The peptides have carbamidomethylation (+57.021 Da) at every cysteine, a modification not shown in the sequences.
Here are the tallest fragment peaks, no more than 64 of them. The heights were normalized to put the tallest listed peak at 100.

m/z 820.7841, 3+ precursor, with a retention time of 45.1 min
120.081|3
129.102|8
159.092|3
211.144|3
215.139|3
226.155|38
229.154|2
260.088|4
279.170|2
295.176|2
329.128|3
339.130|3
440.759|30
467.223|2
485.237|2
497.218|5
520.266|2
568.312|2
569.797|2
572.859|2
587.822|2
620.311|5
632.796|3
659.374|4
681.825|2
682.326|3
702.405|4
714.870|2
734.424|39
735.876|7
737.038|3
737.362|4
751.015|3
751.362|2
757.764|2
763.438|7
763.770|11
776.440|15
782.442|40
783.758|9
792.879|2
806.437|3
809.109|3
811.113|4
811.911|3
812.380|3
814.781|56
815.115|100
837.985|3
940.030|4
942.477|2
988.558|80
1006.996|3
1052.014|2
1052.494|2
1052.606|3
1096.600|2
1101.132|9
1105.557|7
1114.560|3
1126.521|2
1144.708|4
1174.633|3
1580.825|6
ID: DGSPKPGFLASVIPVDRRPGAPNL
Assignment confidence: strong, 90%
Modified residues: none | Formula: C110H178N32O32 | Error: +0.8 ppm | Intensity explained: 77% | Cleavages seen: 10 of 23 | Neutral mass: 2459.330 Da | Order not shown by the fragments: G7-F8, L9-S11, V12-D16, P19-L24
Assigned peaks:
568.312 y6
440.759 y8^2+ +RR
702.405 y13^2+
837.985 y16^2+ +LAS
940.030 y18^2+ +GF
988.558 y19^2+ +P
1052.606 y20^2+ +K
1101.132 y21^2+ +P
734.424 y21^3+
763.438 y22^3+ +S
782.442 y23^3+ +G
260.088 b3 +DGS
485.237 b5 +PK
1580.825 b16
1174.633 y11-NH3
587.822 y11-NH3^2+
339.130 b4-H2O
467.223 b5-H2O
520.266 b11-H2O^2+
569.797 b12-H2O^2+
814.781 precursor-H2O^3+
815.115 precursor-NH3^3+
211.144 int. IP
226.155 int. PK
120.081 immonium F
763.770 y22^3+ isotope

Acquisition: The sample: run type: standard. Precursor fragmentation: HCD. The sample consists of synthetic peptides.